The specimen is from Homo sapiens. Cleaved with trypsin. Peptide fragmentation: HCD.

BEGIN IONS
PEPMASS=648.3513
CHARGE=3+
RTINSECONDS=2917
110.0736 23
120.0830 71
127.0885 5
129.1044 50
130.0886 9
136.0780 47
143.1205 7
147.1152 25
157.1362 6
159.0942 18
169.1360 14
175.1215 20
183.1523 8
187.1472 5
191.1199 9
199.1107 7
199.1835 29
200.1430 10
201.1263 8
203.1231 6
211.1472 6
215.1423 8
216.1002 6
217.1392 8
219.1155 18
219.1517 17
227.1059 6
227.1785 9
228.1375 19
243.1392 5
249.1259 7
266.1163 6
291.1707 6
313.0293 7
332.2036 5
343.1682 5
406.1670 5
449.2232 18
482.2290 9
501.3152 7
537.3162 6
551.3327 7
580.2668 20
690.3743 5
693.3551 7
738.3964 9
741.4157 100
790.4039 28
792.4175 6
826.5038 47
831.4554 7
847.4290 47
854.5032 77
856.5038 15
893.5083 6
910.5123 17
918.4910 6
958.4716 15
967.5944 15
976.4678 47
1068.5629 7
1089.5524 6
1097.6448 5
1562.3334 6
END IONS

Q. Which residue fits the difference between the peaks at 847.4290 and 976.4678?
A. The gap equals 129.0388 and corresponds to glutamate (E), which has a residue mass of 129.0426.

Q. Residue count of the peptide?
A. Its length is 17 residues.

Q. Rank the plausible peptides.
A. YPRPLNIIEGPLMNGMK, firm

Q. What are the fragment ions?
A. 129.10 is y1-H2O | 130.09 is y1-NH3 | 136.08 is Imm-Y | 147.12 is y1 | 183.15 is internal PL-CO | 199.18 is internal II-CO | 200.14 is internal LN-CO | 211.15 is internal PL | 215.14 is internal IE-CO | 227.18 is internal II | 228.14 is internal LN | 243.14 is internal IE | 449.22 is y4 | 580.27 is y5 | 693.36 is y6 | 741.42 is b6 | 790.40 is y7 | 826.50 is a7 | 847.43 is y8 | 854.50 is b7 | 958.47 is y9-H2O | 967.59 is b8 | 976.47 is y9 | 1089.55 is y10

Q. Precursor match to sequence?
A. The error is +7.8 ppm, given a calculated m/z of 648.3462.

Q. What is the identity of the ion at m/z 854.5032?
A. The peak at m/z 854.5032 belongs to b7, i.e. the first 7 residues (YPRPLNI), charge 1+.